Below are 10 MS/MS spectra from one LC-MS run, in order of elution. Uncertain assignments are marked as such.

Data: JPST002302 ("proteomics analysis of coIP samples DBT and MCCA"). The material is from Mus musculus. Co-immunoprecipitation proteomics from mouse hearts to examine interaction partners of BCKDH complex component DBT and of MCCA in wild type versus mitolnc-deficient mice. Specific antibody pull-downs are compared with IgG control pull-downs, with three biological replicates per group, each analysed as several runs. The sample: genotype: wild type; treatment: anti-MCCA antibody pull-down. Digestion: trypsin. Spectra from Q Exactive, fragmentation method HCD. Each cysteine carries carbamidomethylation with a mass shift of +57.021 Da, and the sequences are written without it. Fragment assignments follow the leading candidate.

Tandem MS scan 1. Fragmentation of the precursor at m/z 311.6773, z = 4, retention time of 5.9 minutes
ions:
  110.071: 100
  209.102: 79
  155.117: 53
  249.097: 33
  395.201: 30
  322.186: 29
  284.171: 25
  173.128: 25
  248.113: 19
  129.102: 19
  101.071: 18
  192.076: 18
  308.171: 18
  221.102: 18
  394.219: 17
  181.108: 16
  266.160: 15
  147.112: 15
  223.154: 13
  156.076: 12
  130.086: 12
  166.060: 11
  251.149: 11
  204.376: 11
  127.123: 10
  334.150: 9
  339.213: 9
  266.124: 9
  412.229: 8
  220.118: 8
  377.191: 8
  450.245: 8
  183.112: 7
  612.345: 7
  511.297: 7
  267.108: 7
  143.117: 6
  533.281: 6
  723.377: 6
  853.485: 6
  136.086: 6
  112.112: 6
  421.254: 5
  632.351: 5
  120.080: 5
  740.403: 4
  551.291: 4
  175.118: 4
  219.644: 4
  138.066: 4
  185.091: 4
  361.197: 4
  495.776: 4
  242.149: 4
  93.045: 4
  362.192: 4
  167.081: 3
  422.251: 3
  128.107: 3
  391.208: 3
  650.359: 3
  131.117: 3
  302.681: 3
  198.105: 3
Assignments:
147.11: y1
284.17: y2
412.23: y3
511.30: y4
612.35: y5
740.40: y6
853.49: y7
495.78: y8++
183.11: b2
391.21: b4
632.35: b6
129.10: y1-H2O
130.09: y1-NH3
266.16: y2-H2O
394.22: y3-H2O
395.20: y3-NH3
198.11: y3-NH3++
723.38: y6-NH3
362.19: y6-NH3++
155.12: a2
308.17: internal VAH
322.19: internal AHI
421.25: internal VAHI
450.25: internal AHIQ
101.07: immonium Q
110.07: immonium H
Peptide matches:
- T(-18.01)VAHIQTVQHK [85%]

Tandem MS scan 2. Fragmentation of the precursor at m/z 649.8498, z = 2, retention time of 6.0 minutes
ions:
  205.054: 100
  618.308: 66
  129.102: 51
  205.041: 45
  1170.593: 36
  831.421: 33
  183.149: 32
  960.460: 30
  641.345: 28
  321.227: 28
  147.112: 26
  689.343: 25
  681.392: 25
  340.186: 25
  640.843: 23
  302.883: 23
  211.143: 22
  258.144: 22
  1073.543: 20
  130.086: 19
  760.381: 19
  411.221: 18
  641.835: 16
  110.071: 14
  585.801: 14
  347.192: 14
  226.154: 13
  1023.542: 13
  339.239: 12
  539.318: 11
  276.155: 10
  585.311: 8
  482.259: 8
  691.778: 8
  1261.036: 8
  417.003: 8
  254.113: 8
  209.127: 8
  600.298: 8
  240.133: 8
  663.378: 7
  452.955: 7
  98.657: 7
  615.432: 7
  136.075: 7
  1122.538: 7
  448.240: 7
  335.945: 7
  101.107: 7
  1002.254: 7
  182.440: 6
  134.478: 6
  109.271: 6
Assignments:
147.11: y1
276.16: y2
347.19: y3
448.24: y4
618.31: y6
689.34: y7
760.38: y8
831.42: y9
960.46: y10
1073.54: y11
1170.59: y12
585.80: y12++
226.15: b2
339.24: b3
539.32: b5
681.39: b7
1023.54: b11
129.10: y1-H2O
130.09: y1-NH3
258.14: y2-H2O
600.30: y6-H2O
209.13: b2-NH3
321.23: b3-H2O
663.38: b7-H2O
101.11: a1
640.84: p-H2O++
183.15: internal PL-CO
211.14: internal PL
340.19: internal PLE
411.22: internal PLEA
482.26: internal PLEAA
641.35: p-H2O++ isotope
Peptide matches:
- KPLEAAAP(+15.99)GTAEK [75%]

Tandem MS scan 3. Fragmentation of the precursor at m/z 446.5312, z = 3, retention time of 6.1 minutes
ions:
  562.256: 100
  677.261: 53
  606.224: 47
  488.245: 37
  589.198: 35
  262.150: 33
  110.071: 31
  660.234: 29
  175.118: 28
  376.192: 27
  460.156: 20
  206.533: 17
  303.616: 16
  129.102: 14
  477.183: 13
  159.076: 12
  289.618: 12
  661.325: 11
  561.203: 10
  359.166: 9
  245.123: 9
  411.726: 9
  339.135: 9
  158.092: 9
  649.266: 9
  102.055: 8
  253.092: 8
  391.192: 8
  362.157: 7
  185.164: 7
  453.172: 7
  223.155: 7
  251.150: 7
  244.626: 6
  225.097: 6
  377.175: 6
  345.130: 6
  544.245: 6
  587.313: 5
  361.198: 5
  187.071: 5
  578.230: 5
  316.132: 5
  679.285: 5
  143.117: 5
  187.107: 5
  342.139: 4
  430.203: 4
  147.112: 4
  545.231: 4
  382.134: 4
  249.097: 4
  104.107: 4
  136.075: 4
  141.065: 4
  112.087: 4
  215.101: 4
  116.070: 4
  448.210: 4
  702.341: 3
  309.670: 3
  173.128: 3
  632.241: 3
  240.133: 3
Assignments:
175.12: y1
391.19: y3
488.25: y4
244.63: y4++
158.09: y1-NH3
430.20: y8-NH3++
102.06: a1
112.09: immonium R-NH3
Peptide matches:
- EDDTSGMLPTDR picked at isotope +1 [25%]

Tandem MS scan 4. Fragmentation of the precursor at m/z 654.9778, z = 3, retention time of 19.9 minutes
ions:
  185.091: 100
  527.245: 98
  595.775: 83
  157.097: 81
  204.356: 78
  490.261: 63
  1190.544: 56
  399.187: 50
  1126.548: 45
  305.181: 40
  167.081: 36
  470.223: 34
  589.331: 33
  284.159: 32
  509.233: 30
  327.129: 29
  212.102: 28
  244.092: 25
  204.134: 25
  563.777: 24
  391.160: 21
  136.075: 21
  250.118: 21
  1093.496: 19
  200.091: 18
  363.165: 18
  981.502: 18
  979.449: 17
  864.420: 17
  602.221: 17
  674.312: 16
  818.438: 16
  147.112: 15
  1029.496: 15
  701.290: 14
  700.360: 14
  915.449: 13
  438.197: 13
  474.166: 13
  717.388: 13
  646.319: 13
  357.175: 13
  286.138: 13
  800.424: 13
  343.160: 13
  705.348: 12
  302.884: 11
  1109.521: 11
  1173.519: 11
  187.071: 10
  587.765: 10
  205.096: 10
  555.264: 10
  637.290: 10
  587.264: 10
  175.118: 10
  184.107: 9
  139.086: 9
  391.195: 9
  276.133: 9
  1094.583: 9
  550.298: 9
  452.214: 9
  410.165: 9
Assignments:
147.11: y1
204.13: y2
305.18: y3
490.26: y5
589.33: y6
717.39: y7
864.42: y8
979.45: y9
1093.50: y10
1190.54: y11
595.78: y11++
185.09: b2
284.16: b3
399.19: b4
470.22: b5
527.25: b6
674.31: b7
700.36: y7-NH3
800.42: y8-CH4SO
915.45: y9-CH4SO
1029.50: y10-CH4SO
1126.55: y11-CH4SO
1173.52: y11-NH3
563.78: y11-CH4SO++
587.26: y11-NH3++
167.08: b2-H2O
452.21: b5-H2O
509.23: b6-H2O
157.10: a2
646.32: a7
184.11: internal PN-CO
187.07: internal DA
205.10: internal GF
212.10: internal PN
244.09: internal DAG
276.13: internal AGF
286.14: internal AVD
327.13: internal PND
343.16: internal VDAG
357.18: internal AVDA
391.16: internal DAGF
474.17: internal PNDM(+15.99)
602.22: internal PNDM(+15.99)Q
701.29: internal PNDM(+15.99)QV
587.77: y11-NH3++ isotope
Peptide matches:
- (+42.01)-AAVDAGFVPNDM(+15.99)QVGQTGK [90%]

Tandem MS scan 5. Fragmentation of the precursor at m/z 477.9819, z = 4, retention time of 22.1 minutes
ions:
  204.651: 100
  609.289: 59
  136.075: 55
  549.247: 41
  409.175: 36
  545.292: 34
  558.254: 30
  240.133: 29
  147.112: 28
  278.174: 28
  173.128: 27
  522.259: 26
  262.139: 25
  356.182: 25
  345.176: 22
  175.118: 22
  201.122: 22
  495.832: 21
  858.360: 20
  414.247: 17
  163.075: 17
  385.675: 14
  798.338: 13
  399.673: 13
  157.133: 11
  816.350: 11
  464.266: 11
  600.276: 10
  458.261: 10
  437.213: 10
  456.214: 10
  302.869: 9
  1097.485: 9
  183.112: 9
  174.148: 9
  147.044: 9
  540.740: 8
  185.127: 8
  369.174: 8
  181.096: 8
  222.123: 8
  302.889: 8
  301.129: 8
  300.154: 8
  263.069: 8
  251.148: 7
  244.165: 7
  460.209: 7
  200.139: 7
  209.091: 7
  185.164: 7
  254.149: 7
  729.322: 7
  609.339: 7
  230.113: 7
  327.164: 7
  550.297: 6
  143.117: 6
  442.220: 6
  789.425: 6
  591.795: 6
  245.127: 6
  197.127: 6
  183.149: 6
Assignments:
147.11: y1
262.14: y2
409.18: y3
522.26: y4
609.29: y5
816.35: b6
558.25: b9++
345.18: y3-CH4SO
458.26: y4-CH4SO
545.29: y5-CH4SO
240.13: b2-H2O
369.17: b3-H2O
798.34: b6-H2O
399.67: b6-H2O++
456.21: b7-H2O++
1097.49: b9-H2O
549.25: b9-H2O++
300.15: internal LAD
437.21: internal HLAD
136.08: immonium Y
Peptide matches:
- EKEEYHLADLASLM(+15.99)DK picked at isotope +1 [90%]

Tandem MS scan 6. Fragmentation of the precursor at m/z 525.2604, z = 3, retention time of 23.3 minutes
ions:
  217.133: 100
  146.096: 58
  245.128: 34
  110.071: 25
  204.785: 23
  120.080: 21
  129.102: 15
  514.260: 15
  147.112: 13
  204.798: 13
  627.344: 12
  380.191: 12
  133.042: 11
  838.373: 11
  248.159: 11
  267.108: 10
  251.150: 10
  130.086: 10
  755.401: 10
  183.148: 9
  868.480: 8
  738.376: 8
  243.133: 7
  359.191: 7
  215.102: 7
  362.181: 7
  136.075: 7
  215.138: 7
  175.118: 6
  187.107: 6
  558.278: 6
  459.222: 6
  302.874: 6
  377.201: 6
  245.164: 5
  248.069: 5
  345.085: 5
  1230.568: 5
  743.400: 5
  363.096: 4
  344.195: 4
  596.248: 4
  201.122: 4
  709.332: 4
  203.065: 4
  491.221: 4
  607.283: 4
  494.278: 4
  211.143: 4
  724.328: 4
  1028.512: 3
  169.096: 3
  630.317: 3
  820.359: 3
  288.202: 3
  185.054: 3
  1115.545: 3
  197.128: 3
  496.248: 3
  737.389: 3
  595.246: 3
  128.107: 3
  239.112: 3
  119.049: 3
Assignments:
147.11: y1
248.16: y2
377.20: y3
514.26: y4
627.34: y5
755.40: y6
868.48: y7
1028.51: y8
1115.55: y9
558.28: y9++
1230.57: y10
245.13: b2
344.20: b3
459.22: b4
129.10: y1-H2O
130.09: y1-NH3
359.19: y3-H2O
496.25: y4-H2O
737.39: y6-H2O
738.38: y6-NH3
607.28: y10-NH3++
217.13: a2
185.05: internal DS-H2O
187.11: internal VD-CO
203.07: internal DS
215.10: internal VD
239.11: internal HE-CO
248.07: internal SC
251.15: internal LH
267.11: internal HE
345.09: internal DSC-H2O
362.18: internal LHE-H2O
363.10: internal DSC
380.19: internal LHE
110.07: immonium H
120.08: immonium F
133.04: immonium C(cam)
Peptide matches:
- (+26.02)-AFVDSCLQLHETK [85%]

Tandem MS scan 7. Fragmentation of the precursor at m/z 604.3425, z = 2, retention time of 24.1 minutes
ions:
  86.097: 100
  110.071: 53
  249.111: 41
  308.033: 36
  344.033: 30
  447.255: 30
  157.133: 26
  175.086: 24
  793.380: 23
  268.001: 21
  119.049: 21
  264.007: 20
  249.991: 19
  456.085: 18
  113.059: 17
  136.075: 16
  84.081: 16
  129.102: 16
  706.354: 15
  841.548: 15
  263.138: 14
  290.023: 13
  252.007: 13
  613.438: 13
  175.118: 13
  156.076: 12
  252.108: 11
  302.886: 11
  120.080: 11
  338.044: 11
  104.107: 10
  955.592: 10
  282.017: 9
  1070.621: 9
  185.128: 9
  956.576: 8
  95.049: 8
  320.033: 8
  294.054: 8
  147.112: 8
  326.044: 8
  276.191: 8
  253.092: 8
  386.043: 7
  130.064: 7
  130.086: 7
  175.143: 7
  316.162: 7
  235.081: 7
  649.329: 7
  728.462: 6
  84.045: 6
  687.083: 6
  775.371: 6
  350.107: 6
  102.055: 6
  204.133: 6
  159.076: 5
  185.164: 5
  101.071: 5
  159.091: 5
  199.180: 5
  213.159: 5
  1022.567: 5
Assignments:
175.12: y1
613.44: y5
728.46: y6
841.55: y7
956.58: y8
1070.62: y9
252.11: b2
235.08: b2-NH3
350.11: b3-NH3
86.10: immonium L/I
110.07: immonium H
Peptide matches:
- HNN(+0.98)LDLVIIR [50%]
- HN(+0.98)NLDLVIIR [40%]
Too few site-determining ions to place the modification firmly.

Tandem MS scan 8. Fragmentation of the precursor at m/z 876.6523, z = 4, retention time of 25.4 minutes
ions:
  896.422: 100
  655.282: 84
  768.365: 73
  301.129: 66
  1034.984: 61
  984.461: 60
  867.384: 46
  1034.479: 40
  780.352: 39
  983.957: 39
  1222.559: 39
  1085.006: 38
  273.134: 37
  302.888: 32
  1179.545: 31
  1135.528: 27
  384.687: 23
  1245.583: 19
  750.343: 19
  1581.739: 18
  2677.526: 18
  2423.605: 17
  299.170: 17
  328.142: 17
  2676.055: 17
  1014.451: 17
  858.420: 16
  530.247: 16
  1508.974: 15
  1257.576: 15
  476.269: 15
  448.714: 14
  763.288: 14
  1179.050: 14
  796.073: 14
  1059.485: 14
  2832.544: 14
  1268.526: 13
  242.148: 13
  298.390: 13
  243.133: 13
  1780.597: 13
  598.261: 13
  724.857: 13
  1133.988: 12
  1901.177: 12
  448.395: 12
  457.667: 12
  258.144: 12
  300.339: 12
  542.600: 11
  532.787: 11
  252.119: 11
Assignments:
476.27: y4
780.35: y7
867.38: y8
1014.45: y9
1581.74: y14
983.96: y18++
1034.48: y19++
1085.01: y20++
1135.53: y21++
1179.05: y22++
1222.56: y23++
301.13: b2
598.26: b5
655.28: b6
328.14: b6++
768.37: b7
384.69: b7++
896.42: b8
448.71: b8++
1059.49: b9
530.25: b9++
258.14: y2-H2O
273.13: a2
242.15: internal IQ
243.13: internal IE
299.17: internal GIQ
984.46: y18++ isotope
1034.98: y19++ isotope
1179.55: y22++ isotope
Peptide matches:
- HYPEAGIQYSSTTTGDGRPLDIEFSGSCSLEK picked at isotope +1 [40%]

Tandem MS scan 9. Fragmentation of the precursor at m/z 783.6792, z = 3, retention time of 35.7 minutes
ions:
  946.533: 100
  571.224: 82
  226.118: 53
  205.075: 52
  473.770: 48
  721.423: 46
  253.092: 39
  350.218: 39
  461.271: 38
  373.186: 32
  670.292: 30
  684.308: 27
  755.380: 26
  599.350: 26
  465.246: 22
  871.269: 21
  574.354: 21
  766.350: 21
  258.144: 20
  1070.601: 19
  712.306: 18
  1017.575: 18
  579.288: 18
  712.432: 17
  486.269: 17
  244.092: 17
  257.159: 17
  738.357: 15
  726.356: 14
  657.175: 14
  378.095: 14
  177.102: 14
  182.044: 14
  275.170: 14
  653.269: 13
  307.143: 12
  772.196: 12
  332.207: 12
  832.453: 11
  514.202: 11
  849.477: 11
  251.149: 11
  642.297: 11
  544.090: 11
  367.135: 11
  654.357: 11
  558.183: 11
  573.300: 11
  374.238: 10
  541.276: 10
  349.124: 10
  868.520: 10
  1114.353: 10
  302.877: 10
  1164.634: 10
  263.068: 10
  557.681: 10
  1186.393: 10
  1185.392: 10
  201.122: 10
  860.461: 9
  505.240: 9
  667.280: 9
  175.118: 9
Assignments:
275.17: y2
374.24: y3
461.27: y4
574.35: y5
721.42: y6
849.48: y7
946.53: y8
473.77: y8++
1017.58: y9
1164.63: y10
263.07: b2
544.09: b4
657.18: b5
772.20: b6
871.27: b7
1114.35: b9
1185.39: b10
257.16: y2-H2O
258.14: y2-NH3
832.45: y7-NH3
373.19: internal PQF
486.27: internal PQFL
573.30: internal PQFLS
1186.39: b10 isotope
Peptide matches:
- DM(+15.99)DLIDVNEAFAPQFLSVQK, carrying an iron(III) ion in place of three protons (+52.911 Da) at an undetermined site [90%]

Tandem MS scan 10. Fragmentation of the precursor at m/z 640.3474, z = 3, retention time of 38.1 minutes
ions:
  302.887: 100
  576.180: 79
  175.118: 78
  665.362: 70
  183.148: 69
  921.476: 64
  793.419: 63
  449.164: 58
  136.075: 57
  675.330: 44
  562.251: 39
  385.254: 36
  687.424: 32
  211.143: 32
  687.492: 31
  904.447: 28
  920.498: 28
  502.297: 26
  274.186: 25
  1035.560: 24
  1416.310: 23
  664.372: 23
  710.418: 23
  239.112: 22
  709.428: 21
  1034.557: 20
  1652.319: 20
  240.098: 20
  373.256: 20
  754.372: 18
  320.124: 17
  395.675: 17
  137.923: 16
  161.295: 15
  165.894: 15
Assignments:
175.12: y1
274.19: y2
373.26: y3
502.30: y4
665.36: y5
793.42: y6
921.48: y7
1034.56: y8
320.12: b2
449.16: b3
562.25: b4
675.33: b5
904.45: y7-NH3
754.37: b6-H2O
183.15: internal LP-CO
211.14: internal LP
136.08: immonium Y
1035.56: y8 isotope
Peptide matches:
- W(+31.99)TELLPLIQQYEVVR [85%]